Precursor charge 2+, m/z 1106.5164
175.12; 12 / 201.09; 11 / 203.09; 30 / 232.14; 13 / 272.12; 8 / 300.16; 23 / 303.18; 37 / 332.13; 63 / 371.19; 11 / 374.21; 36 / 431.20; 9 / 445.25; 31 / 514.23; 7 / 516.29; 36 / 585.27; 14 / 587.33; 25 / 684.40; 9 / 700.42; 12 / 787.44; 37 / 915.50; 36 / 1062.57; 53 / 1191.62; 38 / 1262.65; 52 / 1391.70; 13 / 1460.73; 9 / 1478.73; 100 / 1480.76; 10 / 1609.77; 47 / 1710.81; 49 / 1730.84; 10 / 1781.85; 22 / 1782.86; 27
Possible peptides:
1. MAEVATMSEAEFQSLAAAAAGR (highly likely)
Mods: none
Mass error: -5.3 ppm
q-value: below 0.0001
Protein match: Cell division and transport-associated protein TolA (Pden_0685, A1AZV3)
Residues the ladder does not order: M1-A2
Fragment ions:
175.12: y1
201.09: int AE
203.09: b2
232.14: y2
300.16: int AEV
303.18: y3
332.13: b3
371.19: int AEVA
374.21: y4
431.20: b4
445.25: y5
516.29: y6
585.27: b6-H2O
587.33: y7
700.42: y8
787.44: y9
915.50: y10
1062.57: y11
1191.62: y12
1262.65: y13
1391.70: y14
1460.73: y15-H2O
1478.73: y15
1609.77: y16
1710.81: y17
1781.85: y18
1782.86: y18+i

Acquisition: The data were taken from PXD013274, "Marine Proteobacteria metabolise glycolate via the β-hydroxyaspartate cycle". Sample source (organism): Paracoccus denitrificans PD1222. Sample conditions: strain: PD1222; material: cells; time: mid-exponential phase; extract: SDS lysate, tryptic peptides (SP3). Peptides were produced with trypsin as the protease. MS used: Q Exactive.